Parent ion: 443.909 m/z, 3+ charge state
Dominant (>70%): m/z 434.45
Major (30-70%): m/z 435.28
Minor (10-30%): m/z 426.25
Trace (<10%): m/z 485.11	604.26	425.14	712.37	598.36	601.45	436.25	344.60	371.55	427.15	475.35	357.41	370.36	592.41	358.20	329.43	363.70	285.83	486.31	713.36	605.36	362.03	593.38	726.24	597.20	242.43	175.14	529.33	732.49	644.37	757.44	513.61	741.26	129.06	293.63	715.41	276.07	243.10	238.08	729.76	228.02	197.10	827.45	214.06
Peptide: ARQELQEAKEK
Match confidence: 90%
Modifications: none
Theoretical neutral mass: 1328.7048 Da
Explained intensity: 13%
Cleavages seen: 5 of 10
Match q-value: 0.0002
Protein match: Nuclear mitotic apparatus protein 1 (NUMA1, Q14980)
Residues: 845-855
Protein's organism: Homo sapiens
Measured neutral mass: 1328.705 Da
Stretches of unproven order: A1-E4, A8-E10
Fragment assignments: 475.35: y4, 604.26: y5, 485.11: b4, 598.36: b5, 726.24: b6, 363.70: b6^2, 592.41: b10^2, 486.31: b4 M+1, 605.36: y5 M+1

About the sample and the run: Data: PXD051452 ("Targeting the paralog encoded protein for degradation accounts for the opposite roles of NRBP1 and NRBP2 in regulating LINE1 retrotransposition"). organism=Homo sapiens. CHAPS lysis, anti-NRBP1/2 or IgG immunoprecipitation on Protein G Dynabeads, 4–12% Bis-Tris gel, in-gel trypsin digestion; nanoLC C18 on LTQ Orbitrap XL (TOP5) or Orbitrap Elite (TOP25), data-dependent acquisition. Conditions of this sample: strain: MCF-7; material: cells; extract: immunoprecipitate, in-gel trypsin digest. enzyme=trypsin. The fragment scans are low resolution (about ±0.5 m/z).